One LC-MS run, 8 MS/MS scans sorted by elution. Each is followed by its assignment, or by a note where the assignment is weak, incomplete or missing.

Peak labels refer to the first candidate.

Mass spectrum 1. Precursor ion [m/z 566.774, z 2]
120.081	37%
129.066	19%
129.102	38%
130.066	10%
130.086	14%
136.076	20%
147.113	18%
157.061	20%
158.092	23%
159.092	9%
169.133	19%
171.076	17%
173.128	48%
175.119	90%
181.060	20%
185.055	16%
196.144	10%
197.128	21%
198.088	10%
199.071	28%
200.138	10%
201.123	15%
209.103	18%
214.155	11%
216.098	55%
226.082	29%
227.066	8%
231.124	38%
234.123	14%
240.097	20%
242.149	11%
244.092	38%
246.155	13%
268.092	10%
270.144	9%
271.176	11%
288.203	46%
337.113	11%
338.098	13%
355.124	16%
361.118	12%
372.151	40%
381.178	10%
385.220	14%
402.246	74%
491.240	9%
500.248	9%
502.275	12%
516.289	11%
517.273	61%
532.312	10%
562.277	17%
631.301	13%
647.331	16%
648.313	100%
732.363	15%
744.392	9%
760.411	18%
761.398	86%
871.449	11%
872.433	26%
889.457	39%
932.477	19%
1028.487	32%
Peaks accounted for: 175.119 y1, 288.203 y2, 402.246 y3, 517.273 y4, 648.313 y5, 761.398 y6, 889.457 y7, 244.092 b2, 372.151 b3, 158.092 y1-NH3, 271.176 y2-NH3, 385.220 y3-NH3, 500.248 y4-NH3, 872.433 y7-NH3, 226.082 b2-H2O, 227.066 b2-NH3, 355.124 b3-NH3, 216.098 a2, 214.155 internal QL-CO, 242.149 internal QL, 361.118 internal MN(deam)N
Best match: NEQLMN(deam)NIR
Match probability: 90%
Other possibilities: NEQLMNN(deam)IR 5%
These differ only in where the modification sits.
Theoretical neutral mass: 1131.5343 Da

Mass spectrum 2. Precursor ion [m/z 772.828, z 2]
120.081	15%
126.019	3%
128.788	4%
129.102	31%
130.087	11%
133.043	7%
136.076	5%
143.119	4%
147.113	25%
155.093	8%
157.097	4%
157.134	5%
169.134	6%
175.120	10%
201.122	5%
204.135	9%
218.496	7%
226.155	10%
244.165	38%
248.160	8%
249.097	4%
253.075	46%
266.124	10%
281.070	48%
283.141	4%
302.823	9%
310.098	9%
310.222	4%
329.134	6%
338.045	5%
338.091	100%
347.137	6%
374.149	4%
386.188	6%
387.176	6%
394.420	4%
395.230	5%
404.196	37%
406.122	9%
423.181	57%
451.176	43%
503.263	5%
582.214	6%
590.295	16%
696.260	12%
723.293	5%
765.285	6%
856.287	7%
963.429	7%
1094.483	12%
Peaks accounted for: 147.113 y1, 244.165 y2, 404.196 y3, 503.263 y4, 590.295 y5, 963.429 y8, 1094.483 y9, 281.070 b2, 338.091 b3, 451.176 b4, 582.214 b5, 696.260 b6, 856.287 b7, 129.102 y1-H2O, 130.087 y1-NH3, 226.155 y2-H2O, 386.188 y3-H2O, 253.075 a2, 310.098 a3, 423.181 a4, 347.137 internal C(cam)VS, 374.149 internal NC(cam)V, 406.122 internal MNC(cam), 133.043 imm C(cam)
Best match: C(pyrocam)HGIMNC(cam)VSVC(cam)PK
Match probability: 75%

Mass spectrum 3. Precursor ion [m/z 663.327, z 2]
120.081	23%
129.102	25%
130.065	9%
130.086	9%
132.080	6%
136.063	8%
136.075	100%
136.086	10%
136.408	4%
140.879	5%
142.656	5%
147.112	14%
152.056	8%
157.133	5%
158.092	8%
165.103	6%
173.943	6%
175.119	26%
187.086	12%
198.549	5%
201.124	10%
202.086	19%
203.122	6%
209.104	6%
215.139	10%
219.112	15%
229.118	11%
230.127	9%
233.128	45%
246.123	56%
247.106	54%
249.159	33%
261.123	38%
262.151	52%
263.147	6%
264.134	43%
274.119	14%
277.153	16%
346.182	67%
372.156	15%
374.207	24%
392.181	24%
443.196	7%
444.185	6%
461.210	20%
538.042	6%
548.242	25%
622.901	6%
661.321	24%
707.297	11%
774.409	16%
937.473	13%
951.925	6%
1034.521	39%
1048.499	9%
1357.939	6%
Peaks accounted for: 175.119 y1, 346.182 y3, 461.210 y4, 548.242 y5, 661.321 y6, 774.409 y7, 937.473 y8, 1034.521 y9, 158.092 y1-NH3, 443.196 y4-H2O, 444.185 y4-NH3, 274.119 b2-H2O, 372.156 b3-NH3, 264.134 a2, 374.207 internal PYL, 136.075 imm Y
Best match: QYPYLLSN(deam)GNR
Match probability: 98%
Theoretical neutral mass: 1324.6412 Da

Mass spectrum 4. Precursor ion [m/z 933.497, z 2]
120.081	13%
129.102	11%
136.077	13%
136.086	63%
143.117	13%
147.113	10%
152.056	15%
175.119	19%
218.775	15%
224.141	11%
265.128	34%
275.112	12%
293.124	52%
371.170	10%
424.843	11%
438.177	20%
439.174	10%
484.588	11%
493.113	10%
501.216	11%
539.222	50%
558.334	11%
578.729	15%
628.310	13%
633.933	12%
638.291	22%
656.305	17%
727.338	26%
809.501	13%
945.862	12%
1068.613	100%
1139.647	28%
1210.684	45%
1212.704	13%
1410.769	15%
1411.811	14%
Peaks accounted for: 175.119 y1, 558.334 y5, 1068.613 y11, 1139.647 y12, 1210.684 y13, 293.124 b2, 656.305 b5, 727.338 b6, 275.112 b2-H2O, 438.177 b3-H2O, 539.222 b4-H2O, 638.291 b5-H2O, 136.086 a1, 265.128 a2, 628.310 a5, 136.077 imm Y
Best match: (+26)-HEYTVAAPAAGLTAAQIR
Match probability: 35%

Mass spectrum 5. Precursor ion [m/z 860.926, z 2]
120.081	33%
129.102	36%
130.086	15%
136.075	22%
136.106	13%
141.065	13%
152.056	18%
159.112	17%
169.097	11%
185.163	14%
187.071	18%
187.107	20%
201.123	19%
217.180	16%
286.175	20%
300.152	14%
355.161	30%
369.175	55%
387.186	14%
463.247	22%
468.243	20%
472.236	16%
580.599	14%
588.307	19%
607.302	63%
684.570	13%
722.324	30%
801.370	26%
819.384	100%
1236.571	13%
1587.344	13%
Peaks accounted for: 463.247 y4, 607.302 y6, 722.324 y7, 819.384 y8, 187.071 b2, 300.152 b3, 387.186 b4, 129.102 y1-H2O, 130.086 y1-NH3, 801.370 y8-H2O, 369.175 b4-H2O, 468.243 b5-H2O, 159.112 internal SV-CO, 169.097 internal SV-H2O, 187.107 internal SV, 201.123 internal IS, 286.175 internal SVV
Best match: ADISVVVSMPN(deam)GSTNTK
Match probability: 80%

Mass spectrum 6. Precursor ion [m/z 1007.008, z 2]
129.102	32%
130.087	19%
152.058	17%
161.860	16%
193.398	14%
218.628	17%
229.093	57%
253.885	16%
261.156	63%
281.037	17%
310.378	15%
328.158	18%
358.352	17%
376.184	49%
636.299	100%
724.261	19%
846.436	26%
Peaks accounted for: 261.156 y2, 376.184 y3, 636.299 y5, 846.436 y7, 229.093 b2, 328.158 b3, 129.102 y1-H2O, 130.087 y1-NH3
Best match: NNVQNNQLELPIPYN(deam)NK
Match probability: 80%
Other possibilities: NNVQNNQLELPIPYNN(deam)K 5%
These differ only in where the modification sits.

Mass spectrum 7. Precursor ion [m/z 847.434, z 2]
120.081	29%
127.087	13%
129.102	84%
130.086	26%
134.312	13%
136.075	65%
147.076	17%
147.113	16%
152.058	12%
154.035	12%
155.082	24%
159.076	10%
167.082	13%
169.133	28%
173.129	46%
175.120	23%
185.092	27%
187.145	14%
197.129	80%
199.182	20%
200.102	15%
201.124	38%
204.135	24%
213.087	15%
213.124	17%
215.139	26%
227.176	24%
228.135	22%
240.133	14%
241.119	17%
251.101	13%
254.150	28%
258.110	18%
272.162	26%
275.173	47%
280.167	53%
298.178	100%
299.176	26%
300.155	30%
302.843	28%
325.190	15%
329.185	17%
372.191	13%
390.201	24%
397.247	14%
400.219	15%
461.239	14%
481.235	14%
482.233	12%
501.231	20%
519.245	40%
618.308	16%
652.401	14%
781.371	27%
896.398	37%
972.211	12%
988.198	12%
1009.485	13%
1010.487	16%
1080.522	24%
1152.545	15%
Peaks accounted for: 147.113 y1, 204.135 y2, 275.173 y3, 390.201 y4, 519.245 y5, 618.308 y6, 781.371 y7, 896.398 y8, 1009.485 y9, 1080.522 y10, 215.139 b2, 129.102 y1-H2O, 130.086 y1-NH3, 372.191 y4-H2O, 501.231 y5-H2O, 197.129 b2-H2O, 298.178 b3-H2O, 397.247 b4-H2O, 187.145 a2, 300.155 internal AID, 329.185 internal TVQ, 400.219 internal TVQA, 136.075 imm Y, 1010.487 y9 iso1
Best match: ITTVQAAIDYVEN(deam)AGK
Match probability: 99%
Theoretical neutral mass: 1692.8570 Da

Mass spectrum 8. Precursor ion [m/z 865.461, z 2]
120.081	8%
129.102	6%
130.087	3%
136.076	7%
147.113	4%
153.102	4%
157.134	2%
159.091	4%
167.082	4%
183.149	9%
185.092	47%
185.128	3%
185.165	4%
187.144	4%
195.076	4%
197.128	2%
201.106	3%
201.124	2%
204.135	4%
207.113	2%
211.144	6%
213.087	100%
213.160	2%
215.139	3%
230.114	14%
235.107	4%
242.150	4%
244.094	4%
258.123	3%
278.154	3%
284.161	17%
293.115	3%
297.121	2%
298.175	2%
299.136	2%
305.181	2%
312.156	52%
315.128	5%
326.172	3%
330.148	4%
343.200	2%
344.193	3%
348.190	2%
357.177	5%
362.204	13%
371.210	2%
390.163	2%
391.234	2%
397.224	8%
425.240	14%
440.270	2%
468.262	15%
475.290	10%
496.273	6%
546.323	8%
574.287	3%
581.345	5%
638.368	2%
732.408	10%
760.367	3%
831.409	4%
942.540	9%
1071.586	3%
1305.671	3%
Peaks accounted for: 147.113 y1, 204.135 y2, 305.181 y3, 362.204 y4, 475.290 y5, 546.323 y6, 732.408 y7, 942.540 y9, 1071.586 y10, 213.087 b2, 312.156 b3, 425.240 b4, 496.273 b5, 129.102 y1-H2O, 130.087 y1-NH3, 344.193 y4-H2O, 195.076 b2-H2O, 185.092 a2, 284.161 a3, 157.134 internal IA-CO, 183.149 internal PI-CO, 185.128 internal IA, 185.165 internal VI-CO, 207.113 internal AY-CO, 211.144 internal PI, 213.160 internal VI, 235.107 internal AY, 242.150 internal AIG, 258.123 internal WA, 293.115 internal YE, 343.200 internal AIGT, 348.190 internal IAY, 371.210 internal IWA, 397.224 internal PIW, 468.262 internal PIWA, 581.345 internal PIWAI, 638.368 internal PIWAIG, 136.076 imm Y, 159.091 imm W
Best match: (+26)-DAVIAYEPIWAIGTGK
Match probability: 90%
Theoretical neutral mass: 1728.9087 Da

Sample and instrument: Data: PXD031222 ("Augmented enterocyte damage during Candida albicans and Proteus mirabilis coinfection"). The study's record names Candida albicans and Proteus mirabilis HI4320. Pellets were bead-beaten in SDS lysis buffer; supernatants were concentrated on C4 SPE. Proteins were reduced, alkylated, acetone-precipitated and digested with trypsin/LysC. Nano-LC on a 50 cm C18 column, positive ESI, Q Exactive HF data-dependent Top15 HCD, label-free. Sample details: strain: HI4320; medium: KBM cell culture medium; treatment: none (unconditioned medium); time: 5 h. Protease used: trypsin. The mass spectrometer used for acquisition was Q Exactive HF.